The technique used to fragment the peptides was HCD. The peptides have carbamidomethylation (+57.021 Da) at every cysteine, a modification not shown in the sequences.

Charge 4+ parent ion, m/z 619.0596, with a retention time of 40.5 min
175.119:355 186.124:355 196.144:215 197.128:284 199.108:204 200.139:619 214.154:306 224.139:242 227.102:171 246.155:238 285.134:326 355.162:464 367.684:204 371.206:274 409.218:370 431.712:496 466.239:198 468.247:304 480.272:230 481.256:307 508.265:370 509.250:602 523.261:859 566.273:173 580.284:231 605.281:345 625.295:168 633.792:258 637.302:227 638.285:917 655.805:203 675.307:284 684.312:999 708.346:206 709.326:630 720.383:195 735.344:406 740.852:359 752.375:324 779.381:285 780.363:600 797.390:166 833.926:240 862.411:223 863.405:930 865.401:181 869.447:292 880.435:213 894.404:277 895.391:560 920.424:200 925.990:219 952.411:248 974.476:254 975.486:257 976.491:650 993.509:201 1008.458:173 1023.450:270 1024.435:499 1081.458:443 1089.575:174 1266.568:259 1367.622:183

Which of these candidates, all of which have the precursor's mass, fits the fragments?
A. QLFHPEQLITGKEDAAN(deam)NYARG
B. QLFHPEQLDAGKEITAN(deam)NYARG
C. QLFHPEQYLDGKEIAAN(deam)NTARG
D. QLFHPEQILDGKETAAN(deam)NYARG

A.

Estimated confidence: good
Runners-up: QLFHPEQLITGKEDAANN(deam)YARG (speculative)
Fragment assignments (first sequence): 186.124 is int(GK), 199.108 is int(PE-CO), 214.154 is a2, 224.139 is b2-H2O, 227.102 is int(PE), 285.134 is int(FH), 355.162 is int(PEQ), 367.684 is b6-H2O²⁺, 371.206 is b3-H2O, 431.712 is b7-H2O²⁺, 466.239 is y4, 468.247 is int(PEQL), 508.265 is b4-H2O, 509.250 is b4-NH3, 580.284 is y5, 605.281 is y11²⁺, 633.792 is y12²⁺, 675.307 is y13-H2O²⁺, 684.312 is y13²⁺, 735.344 is b6-NH3, 740.852 is y14²⁺, 752.375 is b6, 797.390 is y15²⁺, 862.411 is b7-H2O, 863.405 is b7-NH3, 880.435 is b7, 952.411 is y9, 974.476 is y18²⁺, 975.486 is b8-H2O, 976.491 is b8-NH3, 993.509 is b8, 1081.458 is y10, 1089.575 is b9-NH3, 1266.568 is y12, 1367.622 is y13